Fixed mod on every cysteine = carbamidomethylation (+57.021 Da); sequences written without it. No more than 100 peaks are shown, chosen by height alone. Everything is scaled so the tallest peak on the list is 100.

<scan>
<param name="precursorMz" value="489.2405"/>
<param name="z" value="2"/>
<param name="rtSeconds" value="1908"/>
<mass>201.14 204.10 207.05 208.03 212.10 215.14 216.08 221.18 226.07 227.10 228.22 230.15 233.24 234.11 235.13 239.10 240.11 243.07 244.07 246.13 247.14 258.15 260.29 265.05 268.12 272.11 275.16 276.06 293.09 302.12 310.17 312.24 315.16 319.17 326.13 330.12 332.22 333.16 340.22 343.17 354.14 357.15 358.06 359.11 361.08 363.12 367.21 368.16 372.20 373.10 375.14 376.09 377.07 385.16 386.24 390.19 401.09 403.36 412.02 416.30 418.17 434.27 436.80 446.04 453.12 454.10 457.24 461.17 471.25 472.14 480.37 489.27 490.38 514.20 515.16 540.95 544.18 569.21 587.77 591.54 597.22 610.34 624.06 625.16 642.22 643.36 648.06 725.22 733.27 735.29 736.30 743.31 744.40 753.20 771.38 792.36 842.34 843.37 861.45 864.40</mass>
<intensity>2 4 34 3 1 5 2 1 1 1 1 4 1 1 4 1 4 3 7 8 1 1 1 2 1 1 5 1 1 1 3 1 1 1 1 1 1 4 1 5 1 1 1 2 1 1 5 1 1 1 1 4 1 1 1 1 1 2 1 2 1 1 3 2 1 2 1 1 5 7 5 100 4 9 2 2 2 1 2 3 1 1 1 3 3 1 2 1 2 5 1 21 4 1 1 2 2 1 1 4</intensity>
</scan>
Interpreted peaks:
310.17,y(2)
367.21,y(3)
514.20,y(4)
642.22,y(5)
743.31,y(6)
235.13,b(2)
207.05,a(2)
480.37,precursor-H2O^2+
368.16,y(3) iso1
515.16,y(4) iso1
643.36,y(5) iso1
744.40,y(6) iso1
Possible sequences:
* SFTQFGYK (near certain)
Modifications: none
Monoisotopic mass: 976.4654 Da
Bond coverage: 5 of 7
From protein: Uncharacterized HTH-type transcriptional regulator YhgD (yhgD, P32398)
Location: 16-23
Residues whose order the peaks leave open: S1-F2, Y7-K8

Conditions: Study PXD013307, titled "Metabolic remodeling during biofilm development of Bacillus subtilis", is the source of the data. Species sampled: Bacillus subtilis subsp. subtilis NCIB 3610 = ATCC 6051 = DSM 10. Conditions of this sample: strain: NCIB 3610; material: pellicle biofilm cells; time: 28 h. Enzyme: trypsin. MS2 fragmentation method: HCD. Expect fragment mass errors of up to 0.5 m/z.